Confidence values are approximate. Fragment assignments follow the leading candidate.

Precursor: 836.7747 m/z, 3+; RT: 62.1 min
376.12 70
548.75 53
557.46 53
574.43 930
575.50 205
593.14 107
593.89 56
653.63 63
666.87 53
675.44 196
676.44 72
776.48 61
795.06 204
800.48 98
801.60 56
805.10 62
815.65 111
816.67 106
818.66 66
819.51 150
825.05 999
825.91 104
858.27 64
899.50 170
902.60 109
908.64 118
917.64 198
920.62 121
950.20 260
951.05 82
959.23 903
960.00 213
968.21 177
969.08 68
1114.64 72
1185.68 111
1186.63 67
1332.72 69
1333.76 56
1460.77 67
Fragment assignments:
  574.43 y3
  675.44 y4
  776.48 y5
  920.62 y7
  800.48 b6
  899.50 b7
  1114.64 b10
  1185.68 b11
  593.14 b11^2
  1332.72 b12
  666.87 b12^2
  1460.77 b13
  795.06 b14^2
  917.64 b17^2
  968.21 b18^2
  902.60 y7-18
  653.63 y10-18^2
  548.75 b10-18^2
  908.64 b17-18^2
  959.23 b18-18^2
  575.50 y3+i
  676.44 y4+i
  801.60 b6+i
  1186.63 b11+i
  1333.76 b12+i
Top hit: (tmt)-GGVNN(deam)QVGSAAFQQSGTTPTK(tmt)
P(correct): 0.60
Alternative assignments: (tmt)-GGVN(deam)NQVGSAAFQQSGTTPTK(tmt) (prob. 0.25); (tmt)-GGVNNQ(deam)VGSAAFQQSGTTPTK(tmt) (prob. 0.15)
Protein match: Phycobiliprotein ApcE (apcE, P28035); Protein's organism: Synechococcus sp.; Measured neutral mass: 2507.302 Da

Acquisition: Source species: Synechococcus elongatus PCC 7942 = FACHB-805. The sample: strain: PCC 7942; time: dawn; extract: soluble supernatant fraction. Proteins were digested with trypsin. Instrument: Orbitrap Fusion Lumos, CID. Fragments were measured at unit resolution, so match them within 0.5 m/z.